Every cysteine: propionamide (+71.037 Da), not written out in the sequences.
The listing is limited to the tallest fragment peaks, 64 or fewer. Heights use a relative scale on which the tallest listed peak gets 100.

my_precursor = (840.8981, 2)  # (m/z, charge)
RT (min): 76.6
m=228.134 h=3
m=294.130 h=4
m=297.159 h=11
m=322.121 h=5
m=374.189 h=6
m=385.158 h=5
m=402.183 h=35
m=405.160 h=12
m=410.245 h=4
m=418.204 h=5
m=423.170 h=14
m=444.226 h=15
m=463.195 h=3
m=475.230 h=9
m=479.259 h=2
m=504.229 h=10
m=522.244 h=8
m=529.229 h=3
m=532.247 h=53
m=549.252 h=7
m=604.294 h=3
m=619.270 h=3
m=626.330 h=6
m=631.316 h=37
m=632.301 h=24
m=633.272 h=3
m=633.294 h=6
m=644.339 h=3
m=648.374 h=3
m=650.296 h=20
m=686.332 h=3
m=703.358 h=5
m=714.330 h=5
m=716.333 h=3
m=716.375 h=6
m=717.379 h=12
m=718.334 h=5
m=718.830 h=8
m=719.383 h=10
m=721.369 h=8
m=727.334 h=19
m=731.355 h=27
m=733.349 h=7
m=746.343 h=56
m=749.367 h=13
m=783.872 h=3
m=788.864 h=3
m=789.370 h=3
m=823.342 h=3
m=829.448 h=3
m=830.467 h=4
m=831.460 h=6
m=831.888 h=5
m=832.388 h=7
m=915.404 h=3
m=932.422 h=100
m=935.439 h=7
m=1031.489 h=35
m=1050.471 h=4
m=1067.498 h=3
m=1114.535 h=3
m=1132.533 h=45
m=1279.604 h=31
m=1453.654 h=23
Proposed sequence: NICFTVWDVGGQDR, probability 0.99
Molecular formula: C73H109N21O23S | Calculated mass: 1679.7726 Da | Precursor mass error: +5.4 ppm | Cleavages seen: 11 of 13 | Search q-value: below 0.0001 | Protein match: ADP-ribosylation factor 4 (ARF4, P18085) | Precursor neutral mass: 1679.782 Da | Residues the ladder does not order: Q12-R14
Matched peaks: 932.422 -> y8, 746.343 -> y7, 532.247 -> y5, 1132.533 -> y10, 631.316 -> y6, 402.183 -> b3, 1031.489 -> y9, 1279.604 -> y11, 731.355 -> b6-H2O, 1453.654 -> y12, 650.296 -> b5, 727.334 -> y12++, 423.170 -> CFT internal, 749.367 -> b6, 405.160 -> CFT-H2O internal, 475.230 -> y4, 721.369 -> a6, 935.439 -> b7, 549.252 -> b4, 832.388 -> parent-NH3++, 374.189 -> a3, 385.158 -> b3-NH3, 322.121 -> CF internal, 418.204 -> y3, 831.888 -> parent-H2O++, 1050.471 -> b8, 915.404 -> y8-NH3, 228.134 -> b2, 1114.535 -> y10-H2O, 783.872 -> y13++, 633.272 -> b5-NH3

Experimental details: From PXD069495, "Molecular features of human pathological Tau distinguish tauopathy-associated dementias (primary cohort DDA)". Organism of origin: Homo sapiens. Sample details: material: cerebral cortex; clinical group: chronic traumatic encephalopathy; extract: sarkosyl-insoluble fraction. Proteins were subjected to digestion with trypsin. MS/MS acquired on timsTOF Pro.